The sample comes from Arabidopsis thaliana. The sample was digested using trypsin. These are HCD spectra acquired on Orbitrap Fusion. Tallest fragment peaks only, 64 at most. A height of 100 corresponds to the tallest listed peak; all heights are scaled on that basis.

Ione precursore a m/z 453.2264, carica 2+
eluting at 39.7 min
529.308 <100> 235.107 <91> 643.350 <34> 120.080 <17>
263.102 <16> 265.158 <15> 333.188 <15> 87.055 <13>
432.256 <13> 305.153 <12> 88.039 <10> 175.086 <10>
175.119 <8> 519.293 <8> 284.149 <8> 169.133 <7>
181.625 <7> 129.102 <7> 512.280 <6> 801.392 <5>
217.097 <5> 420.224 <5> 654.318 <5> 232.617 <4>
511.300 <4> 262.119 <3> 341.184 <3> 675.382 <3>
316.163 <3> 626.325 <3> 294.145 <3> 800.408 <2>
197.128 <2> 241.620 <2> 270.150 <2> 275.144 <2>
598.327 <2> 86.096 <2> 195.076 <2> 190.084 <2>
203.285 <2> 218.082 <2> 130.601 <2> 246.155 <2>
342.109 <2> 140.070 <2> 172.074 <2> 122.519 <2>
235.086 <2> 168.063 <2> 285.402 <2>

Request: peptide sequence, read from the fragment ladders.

The neutral mass is 904.438 Da for the 2+ precursor at m/z 453.2264.

From a start of water plus a proton (19.018), the y ions read from the C-terminal end:
y1 175.119: +156.101 = R
y2 246.155: +71.036 = A
y3 333.188: +87.033 = S
y4 432.256: +99.068 = V
y5 529.308: +97.052 = P
y6 643.350: +114.042 = N
Between the last y ion and the whole peptide (MH+): 262.10 = a mass that would fit D + F, or M + M

Result: <262.10>NPVSAR, incomplete where a mass is shown.

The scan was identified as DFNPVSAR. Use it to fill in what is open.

262.10: DF, 262.095 by calculation
Whole peptide: calculated 904.440 Da, measured 904.438.

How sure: 99%
Annotation: Imm-N (87.055) | a1 (88.039) | Imm-F (120.080) | PV-CO internal (169.133) | y1 (175.119) | PV internal (197.128) | a2 (235.107) | y2 (246.155) | FN internal (262.119) | b2 (263.102) | y5²⁺ (265.158) | y3-NH3 (316.163) | y3 (333.188) | y4 (432.256) | y5-H2O (511.300) | y5-NH3 (512.280) | y5 (529.308) | y6-NH3 (626.325) | y6 (643.350)